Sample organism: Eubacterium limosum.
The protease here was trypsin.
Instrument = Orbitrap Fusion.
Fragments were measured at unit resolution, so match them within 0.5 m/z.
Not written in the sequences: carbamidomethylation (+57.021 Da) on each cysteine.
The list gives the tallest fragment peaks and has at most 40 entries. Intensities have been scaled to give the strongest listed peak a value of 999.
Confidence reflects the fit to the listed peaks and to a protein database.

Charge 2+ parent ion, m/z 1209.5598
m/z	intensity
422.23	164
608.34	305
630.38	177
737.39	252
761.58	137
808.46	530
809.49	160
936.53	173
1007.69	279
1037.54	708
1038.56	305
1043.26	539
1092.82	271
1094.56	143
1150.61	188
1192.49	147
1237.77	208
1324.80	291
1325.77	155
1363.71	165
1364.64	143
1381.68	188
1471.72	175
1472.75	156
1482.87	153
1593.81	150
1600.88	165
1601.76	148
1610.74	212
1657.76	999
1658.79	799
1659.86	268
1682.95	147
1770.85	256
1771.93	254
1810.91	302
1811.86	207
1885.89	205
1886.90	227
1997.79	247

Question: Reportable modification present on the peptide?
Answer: Yes, it has oxidation on M11.

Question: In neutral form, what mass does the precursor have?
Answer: Multiplying (m/z − 1.00728) by 2 gives a neutral mass of 2417.105 Da.

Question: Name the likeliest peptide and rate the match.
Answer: SFVAGADIGEM[Oxidation]SSLTQAEGEAFGK [very high, 99%]

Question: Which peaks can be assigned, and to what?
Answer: 422.23 (y4+); 608.34 (y6+); 630.38 (b7-H2O+); 737.39 (y7+); 761.58 (b8+); 808.46 (y8+); 809.49 (y8+ M+1); 936.53 (y9+); 1007.69 (y20++); 1037.54 (y10+); 1038.56 (y10+ M+1); 1043.26 (y21++); 1092.82 (y22++); 1094.56 (b11+); 1150.61 (y11+); 1237.77 (y12+); 1324.80 (y13+); 1325.77 (y13+ M+1); 1363.71 (b14-H2O+); 1364.64 (b14-H2O+ M+1); 1381.68 (b14+); 1471.72 (y14+); 1472.75 (y14+ M+1); 1482.87 (b15+); 1593.81 (b16-NH3+); 1600.88 (y15+); 1601.76 (y15+ M+1); 1610.74 (b16+); 1657.76 (y16+); 1658.79 (y16+ M+1); 1770.85 (y17+); 1771.93 (y17+ M+1); 1810.91 (b18+); 1811.86 (b18+ M+1); 1885.89 (y18+); 1886.90 (y18+ M+1)

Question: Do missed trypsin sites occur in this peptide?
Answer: No, none.

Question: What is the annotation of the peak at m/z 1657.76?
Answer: m/z 1657.76 is due to y16+, that is, the last 16 residues (GEMSSLTQAEGEAFGK), charge 1+.

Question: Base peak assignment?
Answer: The ion observed at m/z 1657.76 is y16+. It represents the last 16 residues (GEMSSLTQAEGEAFGK), charge 1+.